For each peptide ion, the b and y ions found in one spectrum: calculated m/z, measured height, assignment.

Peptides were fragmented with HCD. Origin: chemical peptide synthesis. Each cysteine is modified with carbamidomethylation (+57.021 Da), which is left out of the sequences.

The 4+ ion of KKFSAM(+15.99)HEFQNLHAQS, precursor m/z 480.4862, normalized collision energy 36
106.050  70 [y1] / 129.102  100 [b2^2] / 237.128  1 [b6^3] / 257.197  7 [b2] / 282.815  1 [b7^3] / 325.829  3 [b8^3] / 335.169  1 [y6^2] / 374.852  7 [b9^3]
404.266  2 [b3] / 417.538  2 [b10^3] / 423.718  13 [b7^2] / 442.204  4 [y4] / 455.552  1 [b11^3] / 472.733  1 [y8^2] / 488.239  28 [b8^2] / 493.247  2 [b12^3]
538.933  7 [b13^3] / 555.289  3 [y5] / 561.774  20 [b9^2] / 562.612  5 [b14^3] / 605.298  4 [b15^3] / 625.803  8 [b10^2] / 669.331  3 [y6] / 682.824  12 [b11^2]
709.370  2 [b6] / 739.366  13 [b12^2]

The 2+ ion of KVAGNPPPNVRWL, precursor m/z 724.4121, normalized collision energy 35
132.102  1 [y1] / 228.171  5 [b2] / 299.208  5 [b3] / 318.181  1 [y2] / 356.229  5 [b4] / 392.727  3 [y6^2] / 441.253  16 [y7^2] / 470.272  8 [b5]
474.282  2 [y3] / 489.780  18 [y8^2] / 565.825  2 [b11^2] / 567.325  5 [b6] / 573.351  2 [y4] / 687.394  2 [y5] / 784.446  13 [y6] / 875.473  1 [b9]
881.499  37 [y7] / 978.552  100 [y8] / 1092.595  8 [y9] / 1149.616  14 [y10] / 1220.653  26 [y11] / 1319.722  6 [y12]

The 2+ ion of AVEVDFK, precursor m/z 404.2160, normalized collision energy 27
147.113  11 [y1] / 171.113  36 [b2] / 294.181  47 [y2] / 300.155  4 [b3] / 368.697  3 [y6^2] / 409.208  17 [y3] / 508.277  20 [y4] / 637.319  100 [y5]
736.388  9 [y6]

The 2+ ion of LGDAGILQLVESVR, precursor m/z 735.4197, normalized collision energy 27
171.113  14 [b2] / 175.119  14 [y1] / 286.140  23 [b3] / 357.177  17 [b4] / 361.219  13 [y3] / 414.198  32 [b5] / 490.262  30 [y4] / 527.282  41 [b6]
589.330  34 [y5] / 640.366  12 [b7] / 702.414  40 [y6] / 830.473  54 [y7] / 881.509  22 [b9] / 943.557  100 [y8] / 980.578  10 [b10] / 1056.641  18 [y9]
1113.663  43 [y10]

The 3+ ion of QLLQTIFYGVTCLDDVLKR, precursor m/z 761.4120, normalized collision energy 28
175.119  19 [y1] / 242.150  63 [b2] / 303.214  9 [y2] / 315.700  5 [y5^2] / 355.234  33 [b3] / 416.298  9 [y3] / 429.756  3 [y7^2] / 509.771  12 [y8^2]
515.366  11 [y4] / 560.295  42 [y9^2] / 584.340  4 [b5] / 630.393  24 [y5] / 638.340  39 [y11^2] / 697.424  4 [b6] / 719.872  47 [y12^2] / 745.420  34 [y6]
793.406  100 [y13^2] / 849.948  42 [y14^2] / 858.504  28 [y7] / 900.472  87 [y15^2] / 964.501  57 [y16^2] / 1018.535  42 [y8] / 1021.043  62 [y17^2] / 1077.585  4 [y18^2]
1119.583  73 [y9] / 1218.651  15 [y10] / 1275.673  44 [y11] / 1438.736  17 [y12] / 1585.804  5 [y13]

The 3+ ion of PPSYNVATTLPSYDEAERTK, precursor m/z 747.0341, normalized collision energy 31
147.113  4 [y1] / 195.113  1 [b2] / 248.160  4 [y2] / 282.145  3 [b3] / 302.674  1 [y5^2] / 367.196  3 [y6^2] / 404.262  9 [y3] / 424.709  3 [y7^2]
445.208  6 [b4] / 506.241  9 [y8^2] / 533.304  5 [y4] / 549.757  5 [y9^2] / 559.251  12 [b5] / 598.283  100 [y10^2] / 604.341  15 [y5] / 654.825  8 [y11^2]
658.320  30 [b6] / 705.349  1 [y12^2] / 729.357  22 [b7] / 733.384  23 [y6] / 755.873  2 [y13^2] / 791.391  2 [y14^2] / 830.404  15 [b8] / 848.411  28 [y7]
931.452  33 [b9] / 996.471  2 [b18^2] / 1011.474  20 [y8] / 1044.536  16 [b10] / 1071.521  3 [y19^2] / 1098.506  26 [y9] / 1195.559  99 [y10] / 1308.643  4 [y11]
1409.691  1 [y12]